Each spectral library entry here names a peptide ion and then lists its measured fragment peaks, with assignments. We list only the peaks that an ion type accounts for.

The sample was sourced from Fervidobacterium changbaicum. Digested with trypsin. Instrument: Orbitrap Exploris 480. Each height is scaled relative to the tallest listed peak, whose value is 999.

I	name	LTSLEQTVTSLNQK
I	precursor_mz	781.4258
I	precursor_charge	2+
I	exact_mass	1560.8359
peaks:
215.140[516] <b2>;
284.161[981] <b3-H2O>;
389.218[543] <y3>;
502.290[516] <y4>;
589.328[523] <y5>;
690.378[999] <y6>;
890.502[899] <y8>;
1147.587[666] <y10>
Confidence in the match: confident